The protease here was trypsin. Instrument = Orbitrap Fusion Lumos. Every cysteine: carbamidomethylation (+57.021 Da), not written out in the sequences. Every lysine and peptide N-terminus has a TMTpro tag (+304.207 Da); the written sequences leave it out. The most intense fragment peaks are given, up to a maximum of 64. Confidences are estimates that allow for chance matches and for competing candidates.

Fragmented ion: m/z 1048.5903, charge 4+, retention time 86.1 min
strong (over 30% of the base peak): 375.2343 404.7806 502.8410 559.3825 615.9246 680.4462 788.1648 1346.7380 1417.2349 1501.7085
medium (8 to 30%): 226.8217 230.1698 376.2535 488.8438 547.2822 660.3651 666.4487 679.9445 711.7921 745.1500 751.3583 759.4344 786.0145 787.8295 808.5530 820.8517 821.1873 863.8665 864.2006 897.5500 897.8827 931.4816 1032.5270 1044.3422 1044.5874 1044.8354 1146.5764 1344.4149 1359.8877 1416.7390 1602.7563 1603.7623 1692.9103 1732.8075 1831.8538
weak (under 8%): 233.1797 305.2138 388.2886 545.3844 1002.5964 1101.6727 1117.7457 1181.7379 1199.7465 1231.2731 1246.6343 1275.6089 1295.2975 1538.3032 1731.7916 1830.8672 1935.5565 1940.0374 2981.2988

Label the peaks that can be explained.
375.2343 -> y3 +LSR, 547.2822 -> y5 +GD, 660.3651 -> y6 +I, 759.4344 -> y7 +V, 931.4816 -> y9 +GD, 1032.5270 -> y10 +T, 1146.5764 -> y11 +N, 1275.6089 -> y12 +E, 1501.7085 -> y14 +PE, 751.3583 -> y14++, 1602.7563 -> y15 +T, 1731.7916 -> y16 +E, 1830.8672 -> y17 +V, 1416.7390 -> y23++, 376.2535 -> b1 +A, 808.5530 -> b2 +K, 404.7806 -> b2++, 502.8410 -> b4++ +PV, 559.3825 -> b5++ +L, 615.9246 -> b6++ +L, 1359.8877 -> b7 +E, 680.4462 -> b7++, 711.7921 -> b11+++, 787.8295 -> b13+++ +VE, 820.8517 -> b14+++ +V, 1295.2975 -> b15++ +E, 863.8665 -> b15+++, 897.5500 -> b16+++ +T, 1044.3422 -> precursor-NH3++++, 1002.5964 -> internal-PIMKVE, 305.2138 -> cleaved tag, 788.1648 -> b13+++ isotope, 821.1873 -> b14+++ isotope, 864.2006 -> b15+++ isotope, 897.8827 -> b16+++ isotope, 1044.5874 -> precursor-NH3++++ isotope, 1044.8354 -> precursor-NH3++++ 2nd isotope, 1417.2349 -> y23++ isotope, 1603.7623 -> y15 isotope, 1732.8075 -> y16 isotope

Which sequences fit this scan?
1. AKPVLLEPIMKVEVETPEENTGDVIGDLSR, firm

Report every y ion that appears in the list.
y3, y5, y6, y7, y9, y10, y11, y12, y14, y15, y16, y17 and y23.

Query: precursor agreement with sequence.
Error -0.2 ppm vs. calculated m/z 1048.5905.